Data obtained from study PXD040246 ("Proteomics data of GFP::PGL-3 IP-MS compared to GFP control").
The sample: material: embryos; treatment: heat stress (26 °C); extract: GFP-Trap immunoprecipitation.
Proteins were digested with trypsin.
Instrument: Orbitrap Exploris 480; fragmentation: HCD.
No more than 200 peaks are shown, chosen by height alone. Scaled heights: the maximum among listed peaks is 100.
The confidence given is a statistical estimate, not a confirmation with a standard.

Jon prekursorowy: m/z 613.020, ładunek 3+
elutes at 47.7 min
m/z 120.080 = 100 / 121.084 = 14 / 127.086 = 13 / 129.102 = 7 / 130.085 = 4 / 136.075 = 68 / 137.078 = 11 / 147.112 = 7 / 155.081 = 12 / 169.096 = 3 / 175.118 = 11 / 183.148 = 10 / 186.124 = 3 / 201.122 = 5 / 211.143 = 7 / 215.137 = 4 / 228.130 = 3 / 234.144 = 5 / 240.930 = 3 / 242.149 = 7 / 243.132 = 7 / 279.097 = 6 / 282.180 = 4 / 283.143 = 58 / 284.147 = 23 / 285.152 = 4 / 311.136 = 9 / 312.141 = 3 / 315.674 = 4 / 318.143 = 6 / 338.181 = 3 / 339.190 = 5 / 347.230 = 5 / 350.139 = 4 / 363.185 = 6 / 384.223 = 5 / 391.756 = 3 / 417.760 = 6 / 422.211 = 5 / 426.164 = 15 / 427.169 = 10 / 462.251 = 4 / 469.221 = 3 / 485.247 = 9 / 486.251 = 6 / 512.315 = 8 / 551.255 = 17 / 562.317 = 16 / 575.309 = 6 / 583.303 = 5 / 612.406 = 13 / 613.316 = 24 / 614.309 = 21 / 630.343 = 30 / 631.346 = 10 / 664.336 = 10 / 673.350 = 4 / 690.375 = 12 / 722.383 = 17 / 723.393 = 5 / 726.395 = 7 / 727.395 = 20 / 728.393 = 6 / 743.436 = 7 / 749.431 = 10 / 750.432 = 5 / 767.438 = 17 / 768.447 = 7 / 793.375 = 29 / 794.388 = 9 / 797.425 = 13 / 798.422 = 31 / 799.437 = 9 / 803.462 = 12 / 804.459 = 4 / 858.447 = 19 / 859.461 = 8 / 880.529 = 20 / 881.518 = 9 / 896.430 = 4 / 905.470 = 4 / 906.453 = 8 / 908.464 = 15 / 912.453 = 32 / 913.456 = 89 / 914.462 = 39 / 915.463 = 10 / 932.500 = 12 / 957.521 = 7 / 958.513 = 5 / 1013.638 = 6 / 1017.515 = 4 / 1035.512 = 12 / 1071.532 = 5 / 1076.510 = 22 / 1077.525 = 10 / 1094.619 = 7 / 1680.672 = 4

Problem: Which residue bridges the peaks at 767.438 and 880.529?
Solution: It works out to 113.091, which fits leucine or isoleucine (L/I) (residue mass 113.084).

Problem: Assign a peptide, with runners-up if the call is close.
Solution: KGVNLPGTIVDLPAVSEK (0.99)

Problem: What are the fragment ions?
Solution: y1+ 147.11; y3+ 363.19; y4+ 462.25; y6+ 630.34; y6++ 315.67; y7+ 743.44; y8+ 858.45; y9+ 957.52; b2+ 186.12; b5+ 512.32; b8+ 767.44; b8++ 384.22; b9+ 880.53; b11+ 1094.62; y1-H2O+ 129.10; y1-NH3+ 130.09; y7-NH3+ 726.40; b2-NH3+ 169.10; b8-H2O+ 749.43; y6+ M+1 631.35; b8-H2O+ M+1 750.43; b8+ M+1 768.45